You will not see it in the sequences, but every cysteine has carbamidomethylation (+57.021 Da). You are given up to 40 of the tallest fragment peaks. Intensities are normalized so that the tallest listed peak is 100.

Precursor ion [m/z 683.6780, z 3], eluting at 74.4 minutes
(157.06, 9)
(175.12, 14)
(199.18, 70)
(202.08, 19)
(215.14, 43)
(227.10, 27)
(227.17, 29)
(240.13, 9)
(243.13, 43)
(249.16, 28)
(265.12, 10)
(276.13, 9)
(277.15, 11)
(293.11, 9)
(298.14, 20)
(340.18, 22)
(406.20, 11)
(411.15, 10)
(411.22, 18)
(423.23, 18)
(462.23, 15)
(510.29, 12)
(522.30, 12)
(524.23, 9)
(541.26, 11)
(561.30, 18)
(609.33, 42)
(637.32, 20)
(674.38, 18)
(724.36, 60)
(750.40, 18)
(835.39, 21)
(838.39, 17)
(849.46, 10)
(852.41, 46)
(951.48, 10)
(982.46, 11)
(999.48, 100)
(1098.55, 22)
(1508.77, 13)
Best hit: SNPELPEALVFQDSVTFR
Est. probability: 0.99
Next best: none found
Mods: none
Matched intensity: 71%
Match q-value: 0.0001
Protein: Protein-arginine deiminase type-4 (Padi4, Q9Z183)
Location: 275-292
Protein's organism: Mus musculus
Order not fixed by the main ion series: S1-N2, P3-L5, P6-A8, T16-F17
Matched peaks: 999.48 -> y8 | 724.36 -> y6 | 852.41 -> y7 | 215.14 -> internal EL-CO | 243.13 -> internal EL | 609.33 -> y5 | 227.10 -> internal PE | 1098.55 -> y9 | 340.18 -> internal PEL | 835.39 -> y7-NH3 | 637.32 -> internal PELPEA | 298.14 -> internal PEA | 202.08 -> b2 | 411.22 -> internal LPEA | 423.23 -> y3 | 838.39 -> b8 | 175.12 -> y1 | 1508.77 -> y13 | 510.29 -> internal PEALV | 522.30 -> y4 | 541.26 -> b5 | 982.46 -> y8-NH3 | 411.15 -> b4-NH3 | 951.48 -> b9 | 524.23 -> b5-NH3 | 276.13 -> internal FQ

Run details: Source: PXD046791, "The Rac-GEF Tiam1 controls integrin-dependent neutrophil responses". Sample organism: Mus musculus. GST-Rac1-G15A pull-down on glutathione beads from fMLP-treated neutrophils; short SDS-PAGE, in-gel trypsin digestion, high-pH reversed-phase fractionation into four fractions (Oasis HLB tips); nanoLC-MS/MS on Orbitrap with FAIMS-Pro. Sample details: material: neutrophils; treatment: fMLP; bait GST-Rac1-G15A; extract: GST-Rac1-G15A pull-down, high-pH reversed-phase fractions. Proteins were cut into peptides with trypsin. Note that the data were acquired on Orbitrap Fusion Lumos with HCD fragmentation.